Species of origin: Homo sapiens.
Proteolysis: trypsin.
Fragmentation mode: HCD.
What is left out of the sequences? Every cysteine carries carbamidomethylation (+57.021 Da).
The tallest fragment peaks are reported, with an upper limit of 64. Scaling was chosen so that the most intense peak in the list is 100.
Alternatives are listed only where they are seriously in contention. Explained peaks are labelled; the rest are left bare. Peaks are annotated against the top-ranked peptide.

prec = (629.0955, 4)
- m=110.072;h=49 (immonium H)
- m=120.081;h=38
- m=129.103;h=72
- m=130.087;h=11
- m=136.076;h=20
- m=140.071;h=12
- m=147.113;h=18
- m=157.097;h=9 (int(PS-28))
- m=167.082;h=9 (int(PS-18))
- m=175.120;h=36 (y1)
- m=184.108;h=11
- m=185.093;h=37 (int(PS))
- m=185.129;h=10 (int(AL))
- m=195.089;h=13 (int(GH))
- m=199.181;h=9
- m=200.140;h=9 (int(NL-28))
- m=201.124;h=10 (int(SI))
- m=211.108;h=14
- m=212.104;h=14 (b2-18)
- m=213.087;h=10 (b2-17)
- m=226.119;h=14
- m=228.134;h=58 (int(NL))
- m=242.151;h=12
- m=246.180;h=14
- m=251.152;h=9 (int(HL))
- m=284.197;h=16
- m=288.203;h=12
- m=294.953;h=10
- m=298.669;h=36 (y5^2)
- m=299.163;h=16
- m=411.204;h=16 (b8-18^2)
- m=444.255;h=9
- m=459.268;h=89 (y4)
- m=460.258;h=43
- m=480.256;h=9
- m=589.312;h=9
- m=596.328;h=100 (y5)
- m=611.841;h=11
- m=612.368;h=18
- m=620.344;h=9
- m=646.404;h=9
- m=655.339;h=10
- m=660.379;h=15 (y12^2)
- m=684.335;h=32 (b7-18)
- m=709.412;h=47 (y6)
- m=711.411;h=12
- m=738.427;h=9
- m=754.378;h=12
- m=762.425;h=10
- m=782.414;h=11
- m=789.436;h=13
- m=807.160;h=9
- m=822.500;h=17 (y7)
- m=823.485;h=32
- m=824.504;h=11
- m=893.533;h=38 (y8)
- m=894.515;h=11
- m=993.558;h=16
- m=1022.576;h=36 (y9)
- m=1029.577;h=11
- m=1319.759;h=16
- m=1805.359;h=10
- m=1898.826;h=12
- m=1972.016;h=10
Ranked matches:
1. QTTSNLGHLNKPSIQ[Deamidated]ALIHGLNR (90%)
Modified residues: deamidation on Q15
Calculated monoisotopic mass: 2512.3510 Da
Precursor error: +0.7 ppm
Matched intensity: 53%
From protein: 26S proteasome non-ATPase regulatory subunit 14 (PSMD14, O00487)
Location: 176-198
Protein's organism: Homo sapiens
Measured neutral mass: 2512.353 Da